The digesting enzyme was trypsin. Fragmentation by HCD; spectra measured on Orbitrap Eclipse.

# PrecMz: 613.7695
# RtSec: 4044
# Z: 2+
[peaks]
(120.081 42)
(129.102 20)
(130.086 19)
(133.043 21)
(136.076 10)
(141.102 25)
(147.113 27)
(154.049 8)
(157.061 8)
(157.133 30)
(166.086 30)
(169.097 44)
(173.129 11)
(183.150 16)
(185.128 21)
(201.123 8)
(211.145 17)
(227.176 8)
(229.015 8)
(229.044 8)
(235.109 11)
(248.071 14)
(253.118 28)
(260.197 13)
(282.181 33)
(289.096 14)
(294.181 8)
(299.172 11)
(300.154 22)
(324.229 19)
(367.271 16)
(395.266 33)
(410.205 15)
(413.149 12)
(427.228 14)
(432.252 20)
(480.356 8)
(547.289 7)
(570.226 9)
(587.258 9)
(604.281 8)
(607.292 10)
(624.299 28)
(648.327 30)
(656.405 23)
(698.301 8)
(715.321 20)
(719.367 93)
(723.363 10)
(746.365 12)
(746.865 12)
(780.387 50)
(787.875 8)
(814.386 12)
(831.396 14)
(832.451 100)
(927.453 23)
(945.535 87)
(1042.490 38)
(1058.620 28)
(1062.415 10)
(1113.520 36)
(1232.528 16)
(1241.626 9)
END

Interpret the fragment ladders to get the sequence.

For the precursor at m/z 613.7695 in charge state 2+, the neutral mass is 1225.524 Da.

y ions, from the C-terminus, starting at water plus a proton (19.018):
y1 166.086: +147.068 = F
y2 253.118: +87.032 = S
y3 413.149: +160.031 = C(+57.02)
Final y -> MH+: 813.38 = a stretch that the mass alone does not identify

In the b series, reading runs from the N-terminus and begins at a proton (1.007):
b 299.172: +298.165 = a stretch that the mass alone does not identify
b 427.228: +128.056 = Q
b 587.258: +160.030 = C(+57.02)
b 715.321: +128.063 = Q
b 814.386: +99.065 = V
Delta mass, final b ion to full peptide (MH+ minus water): 394.14 = a stretch that the mass alone does not identify

These singly charged ions give only part of the sequence: (298.165 Da)QC(cam)QVC(cam)SF.

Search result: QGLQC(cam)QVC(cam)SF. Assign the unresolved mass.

- QGL: calculated 298.164, observed 298.165
The whole peptide comes to 1225.522 Da, against 1225.524 measured.

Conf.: 0.99
Fragment assignments: immonium F = 120.081; immonium C(cam) = 133.043; y1 = 166.086; y2-H2O = 235.109; y2 = 253.118; b3 = 299.172; b4-NH3 = 410.205; y3 = 413.149; b4 = 427.228; b5-NH3 = 570.226; b5 = 587.258; b6-NH3 = 698.301; b6 = 715.321; b7 = 814.386